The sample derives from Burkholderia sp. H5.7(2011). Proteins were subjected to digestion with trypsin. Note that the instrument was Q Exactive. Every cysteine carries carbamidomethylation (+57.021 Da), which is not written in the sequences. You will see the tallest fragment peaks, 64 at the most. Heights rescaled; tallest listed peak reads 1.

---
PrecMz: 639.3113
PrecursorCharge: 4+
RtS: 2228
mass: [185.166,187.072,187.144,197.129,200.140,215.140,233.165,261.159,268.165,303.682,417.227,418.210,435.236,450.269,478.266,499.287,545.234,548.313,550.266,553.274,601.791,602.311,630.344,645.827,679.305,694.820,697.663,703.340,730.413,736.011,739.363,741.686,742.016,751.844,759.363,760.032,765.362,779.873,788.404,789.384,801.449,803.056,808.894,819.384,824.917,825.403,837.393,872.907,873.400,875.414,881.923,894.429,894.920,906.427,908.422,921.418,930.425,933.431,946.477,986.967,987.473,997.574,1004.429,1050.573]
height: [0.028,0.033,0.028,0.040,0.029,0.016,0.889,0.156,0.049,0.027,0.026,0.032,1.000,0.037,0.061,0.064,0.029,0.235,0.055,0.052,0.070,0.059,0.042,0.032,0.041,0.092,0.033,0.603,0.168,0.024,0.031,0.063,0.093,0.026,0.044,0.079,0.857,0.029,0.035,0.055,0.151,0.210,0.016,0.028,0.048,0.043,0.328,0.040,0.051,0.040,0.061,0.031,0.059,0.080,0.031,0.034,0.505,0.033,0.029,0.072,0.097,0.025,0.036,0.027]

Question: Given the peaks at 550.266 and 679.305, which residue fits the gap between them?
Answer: They sit 129.039 apart, and that matches glutamate (E) (residue mass 129.043).

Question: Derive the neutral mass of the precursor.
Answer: 2553.216 Da, where the mass equals 4 times (m/z − 1.00728).

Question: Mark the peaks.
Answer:
* 435.236 = y3 +PYR
* 550.266 = y4 +D
* 679.305 = y5 +E
* 645.827 = y10^2
* 789.384 = y13^2 +TGE
* 703.340 = y18^3
* 741.686 = y19^3 +D
* 765.362 = y20^3 +A
* 803.056 = y21^3 +I
* 261.159 = b2 +FI
* 906.427 = b8
* 881.923 = b16^2
* 417.227 = y3-18
* 418.210 = y3-17
* 1004.429 = y8-17
* 233.165 = a2
* 187.072 = internal-AD
* 742.016 = y19^3+i

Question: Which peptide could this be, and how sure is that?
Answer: FIADSRDTATGERLDNLEDPYR
Match probability: 0.99

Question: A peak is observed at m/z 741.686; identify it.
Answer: The m/z 741.686 peak is y19^3, meaning the last 19 residues (DSRDTATGERLDNLEDPYR), charge 3+.

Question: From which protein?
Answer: Succinate dehydrogenase iron-sulfur subunit (sdhB, A0A2S8IG54, Burkholderia cepacia), residues 176 to 197 (other genes whose proteins hold it: 1).

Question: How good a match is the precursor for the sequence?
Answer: By calculation the m/z is 639.3097, which means an error of +2.6 ppm.